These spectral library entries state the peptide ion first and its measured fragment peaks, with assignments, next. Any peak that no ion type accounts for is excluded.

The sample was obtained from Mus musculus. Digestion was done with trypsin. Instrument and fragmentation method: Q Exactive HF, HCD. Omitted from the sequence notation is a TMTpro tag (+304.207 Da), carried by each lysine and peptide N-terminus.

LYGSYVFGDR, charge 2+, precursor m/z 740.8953
112.088 (9) (immonium R-NH3)
120.081 (18) (immonium F)
136.076 (33) (immonium Y)
158.093 (18) (y1-NH3+)
175.119 (100) (y1+)
290.115 (9) (internal YGS-H2O)
305.215 (34) (tag ion)
308.125 (10) (internal YGS)
320.125 (4) (internal FGD)
347.168 (3) (y3+)
390.304 (20) (a1+)
407.194 (4) (internal GSYV)
418.299 (32) (b1+)
477.210 (16) (y4-NH3+)
494.237 (10) (y4+)
553.369 (3) (a2+)
581.364 (23) (b2+)
638.386 (9) (b3+)
707.406 (7) (b4-H2O+)
725.419 (20) (b4+)
860.488 (7) (a5+)
870.474 (4) (b5-H2O+)
888.482 (24) (b5+)
900.427 (12) (y8+)
987.553 (8) (b6+)
1063.487 (25) (y9+)
Match confidence: almost certain, 99%